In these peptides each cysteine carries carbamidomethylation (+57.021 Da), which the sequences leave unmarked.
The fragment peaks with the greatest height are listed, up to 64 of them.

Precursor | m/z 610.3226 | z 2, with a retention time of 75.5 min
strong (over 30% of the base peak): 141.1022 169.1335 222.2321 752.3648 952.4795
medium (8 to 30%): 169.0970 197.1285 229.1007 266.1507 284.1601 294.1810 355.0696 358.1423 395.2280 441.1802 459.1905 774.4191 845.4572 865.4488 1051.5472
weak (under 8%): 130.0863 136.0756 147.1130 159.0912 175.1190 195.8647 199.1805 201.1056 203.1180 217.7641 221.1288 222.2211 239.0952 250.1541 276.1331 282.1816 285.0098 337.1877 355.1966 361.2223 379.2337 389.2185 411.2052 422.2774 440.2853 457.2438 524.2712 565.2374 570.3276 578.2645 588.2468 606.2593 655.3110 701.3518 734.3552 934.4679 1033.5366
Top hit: APVSLPMETFK
How sure: secure, 99%
Molecular formula: C56H90N12O16S | Theoretical neutral mass: 1218.6318 Da | Error: -1.0 ppm | Observed mass: 1218.631 Da | Order taken from the database: A1-P2
Fragment ions: {"y1-NH3": 130.09, "a2": 141.10, "y1": 147.11, "b2": 169.10, "internal PV-CO": 169.13, "internal PV": 197.13, "internal PM-CO": 201.11, "internal PM": 229.10, "b3-H2O": 250.15, "internal PVS-H2O": 266.15, "internal PVS": 284.16, "y2": 294.18, "b4-H2O": 337.19, "b4": 355.20, "internal PME": 358.14, "y3": 395.23, "internal PMET": 459.19, "y4": 524.27, "internal PMETF": 606.26, "y5": 655.31, "y6-H2O": 734.36, "y6": 752.36, "y7": 865.45, "y8-H2O": 934.47, "y8": 952.48, "y9-H2O": 1033.54, "y9": 1051.55}

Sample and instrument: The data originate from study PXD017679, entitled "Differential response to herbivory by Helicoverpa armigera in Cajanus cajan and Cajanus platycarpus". Material from Cajanus cajan was analysed. The sample: material: leaf. Digested with trypsin. Source instrument: Q Exactive HF.